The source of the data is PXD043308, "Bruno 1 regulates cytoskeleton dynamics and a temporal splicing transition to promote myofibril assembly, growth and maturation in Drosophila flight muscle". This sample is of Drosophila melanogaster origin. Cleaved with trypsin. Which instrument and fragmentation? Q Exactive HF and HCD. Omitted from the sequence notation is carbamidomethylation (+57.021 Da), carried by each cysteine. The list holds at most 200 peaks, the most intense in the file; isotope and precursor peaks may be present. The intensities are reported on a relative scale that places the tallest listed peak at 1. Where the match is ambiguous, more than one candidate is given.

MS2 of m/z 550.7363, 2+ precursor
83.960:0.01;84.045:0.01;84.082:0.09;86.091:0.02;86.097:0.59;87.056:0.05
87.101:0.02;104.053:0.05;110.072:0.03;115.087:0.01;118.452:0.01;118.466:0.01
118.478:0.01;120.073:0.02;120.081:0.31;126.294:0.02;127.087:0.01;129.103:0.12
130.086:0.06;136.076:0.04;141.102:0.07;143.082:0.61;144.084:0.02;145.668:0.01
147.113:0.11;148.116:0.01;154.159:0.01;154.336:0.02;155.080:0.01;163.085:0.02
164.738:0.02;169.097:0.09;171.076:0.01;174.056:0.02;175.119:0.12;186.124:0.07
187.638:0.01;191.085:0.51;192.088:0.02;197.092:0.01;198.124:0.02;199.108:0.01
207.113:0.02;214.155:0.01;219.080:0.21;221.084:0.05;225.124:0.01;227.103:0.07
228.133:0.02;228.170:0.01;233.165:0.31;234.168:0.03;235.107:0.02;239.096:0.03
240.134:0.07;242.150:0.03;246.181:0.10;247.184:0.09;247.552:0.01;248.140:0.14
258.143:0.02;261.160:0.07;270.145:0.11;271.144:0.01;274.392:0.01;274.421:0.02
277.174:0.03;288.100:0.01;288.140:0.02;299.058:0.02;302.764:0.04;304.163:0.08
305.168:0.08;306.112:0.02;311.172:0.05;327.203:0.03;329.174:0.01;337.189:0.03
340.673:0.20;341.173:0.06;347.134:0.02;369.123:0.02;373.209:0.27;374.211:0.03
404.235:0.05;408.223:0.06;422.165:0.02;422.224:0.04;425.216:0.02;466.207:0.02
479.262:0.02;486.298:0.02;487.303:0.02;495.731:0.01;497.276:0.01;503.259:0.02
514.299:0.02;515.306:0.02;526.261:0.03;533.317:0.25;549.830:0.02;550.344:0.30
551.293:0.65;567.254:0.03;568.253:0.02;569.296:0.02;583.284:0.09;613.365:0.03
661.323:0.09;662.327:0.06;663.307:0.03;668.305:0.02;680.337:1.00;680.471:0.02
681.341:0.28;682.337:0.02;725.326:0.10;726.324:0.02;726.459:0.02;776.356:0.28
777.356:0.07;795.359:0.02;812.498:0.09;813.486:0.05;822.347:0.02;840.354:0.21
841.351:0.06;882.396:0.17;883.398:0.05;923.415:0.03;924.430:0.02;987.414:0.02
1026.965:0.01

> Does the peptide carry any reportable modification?
None.

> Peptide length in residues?
10 residues long.

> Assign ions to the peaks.
y6	680.337
a2	191.085
y6 isotope	681.341
b2	219.080
y6^2	340.673
y8	882.396
y1	175.119
y5	583.284
y6^2 isotope	341.173
y8 isotope	883.398
M immonium	104.053
Y immonium	136.076
y6-NH3	663.307
y4	526.261
y7	795.359
a2 isotope	192.088
b3	306.112
y3	425.216
b3-H2O	288.100

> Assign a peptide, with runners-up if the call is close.
SMSDPGTSYR - almost certain, 99%

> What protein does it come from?
Pyruvate dehydrogenase E1 component subunit alpha (Pdha2, Q9W4H4), residues 294 to 303; it is shared, with other genes numbering 2.